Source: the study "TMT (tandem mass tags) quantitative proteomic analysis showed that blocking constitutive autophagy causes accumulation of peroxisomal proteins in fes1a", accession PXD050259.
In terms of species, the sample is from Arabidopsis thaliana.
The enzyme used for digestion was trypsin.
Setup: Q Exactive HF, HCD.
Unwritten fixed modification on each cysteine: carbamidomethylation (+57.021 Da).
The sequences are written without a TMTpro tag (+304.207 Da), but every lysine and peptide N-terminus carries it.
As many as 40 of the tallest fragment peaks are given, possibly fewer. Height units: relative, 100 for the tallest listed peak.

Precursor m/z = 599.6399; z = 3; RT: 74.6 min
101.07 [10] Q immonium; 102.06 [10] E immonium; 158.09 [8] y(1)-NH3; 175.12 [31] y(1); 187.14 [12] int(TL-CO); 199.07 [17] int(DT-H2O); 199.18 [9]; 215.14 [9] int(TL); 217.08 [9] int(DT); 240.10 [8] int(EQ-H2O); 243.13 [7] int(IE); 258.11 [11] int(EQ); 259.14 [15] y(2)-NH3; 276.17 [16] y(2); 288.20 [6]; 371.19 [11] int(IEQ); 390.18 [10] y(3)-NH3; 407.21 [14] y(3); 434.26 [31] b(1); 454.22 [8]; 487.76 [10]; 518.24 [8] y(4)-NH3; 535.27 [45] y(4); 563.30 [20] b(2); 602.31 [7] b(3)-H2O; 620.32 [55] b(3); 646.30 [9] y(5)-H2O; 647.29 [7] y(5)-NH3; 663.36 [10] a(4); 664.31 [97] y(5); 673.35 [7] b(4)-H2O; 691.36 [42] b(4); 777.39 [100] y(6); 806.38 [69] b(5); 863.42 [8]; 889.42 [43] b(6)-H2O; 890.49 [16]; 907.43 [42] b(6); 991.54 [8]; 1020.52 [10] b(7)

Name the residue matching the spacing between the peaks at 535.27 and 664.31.
The spacing of 129.04 matches glutamate (E), whose residue mass is 129.04.

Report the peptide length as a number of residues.
The peptide is 13 residues long.

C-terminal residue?
Arginine (R).

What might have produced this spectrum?
EEGADTLIEQMTR - 0.99